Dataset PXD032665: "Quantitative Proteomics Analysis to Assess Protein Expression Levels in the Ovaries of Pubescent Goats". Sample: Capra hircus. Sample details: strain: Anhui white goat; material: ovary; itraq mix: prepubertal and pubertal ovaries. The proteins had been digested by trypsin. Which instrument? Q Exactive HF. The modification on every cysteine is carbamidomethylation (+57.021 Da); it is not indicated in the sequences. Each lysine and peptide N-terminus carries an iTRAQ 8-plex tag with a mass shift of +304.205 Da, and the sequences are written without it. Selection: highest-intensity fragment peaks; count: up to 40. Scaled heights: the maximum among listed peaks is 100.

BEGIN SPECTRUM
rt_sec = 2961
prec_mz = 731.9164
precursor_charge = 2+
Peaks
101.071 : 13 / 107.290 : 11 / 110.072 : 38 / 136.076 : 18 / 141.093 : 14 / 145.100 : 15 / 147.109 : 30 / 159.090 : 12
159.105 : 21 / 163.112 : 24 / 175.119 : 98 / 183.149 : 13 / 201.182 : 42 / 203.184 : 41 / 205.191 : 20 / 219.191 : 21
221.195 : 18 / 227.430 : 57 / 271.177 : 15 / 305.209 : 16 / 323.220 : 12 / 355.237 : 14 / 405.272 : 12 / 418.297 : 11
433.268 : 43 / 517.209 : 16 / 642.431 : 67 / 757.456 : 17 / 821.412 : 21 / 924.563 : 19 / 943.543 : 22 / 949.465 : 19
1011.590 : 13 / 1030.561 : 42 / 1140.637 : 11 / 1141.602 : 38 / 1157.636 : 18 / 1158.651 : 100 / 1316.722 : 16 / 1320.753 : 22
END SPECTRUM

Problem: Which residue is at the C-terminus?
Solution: Arginine [R].

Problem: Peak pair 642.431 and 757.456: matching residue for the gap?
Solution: The spacing of 115.025 matches aspartate (D), whose residue mass is 115.027.

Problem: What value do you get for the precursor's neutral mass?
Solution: The calculation (m/z − 1.00728) × 2 returns 1461.818 Da.

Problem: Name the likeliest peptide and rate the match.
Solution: QSWDQLLLR
Confidence: very strong, 99%
Also possible: nothing close

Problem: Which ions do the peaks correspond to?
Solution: 175.119 (y(1)); 642.431 (y(5)); 757.456 (y(6)); 943.543 (y(7)); 1030.561 (y(8)); 433.268 (b(1)); 821.412 (b(4)); 949.465 (b(5)); 271.177 (y(2)-NH3); 1157.636 (b(7)-H2O); 405.272 (a(1)); 355.237 (int QLL); 101.071 (Imm-Q); 159.090 (Imm-W)

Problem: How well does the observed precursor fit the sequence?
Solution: m/z calculated: 731.9196. Resulting error: -4.4 ppm.

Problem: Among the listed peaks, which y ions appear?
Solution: y1, y5, y6, y7 and y8.

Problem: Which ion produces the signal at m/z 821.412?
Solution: At m/z 821.412 the ion is b(4), which denotes the first 4 residues (QSWD), charge 1+.

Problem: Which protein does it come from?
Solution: DSN1 component of MIS12 kinetochore complex (A0A8C2SEH5), residues 239 to 247 (other genes whose proteins hold it: 2).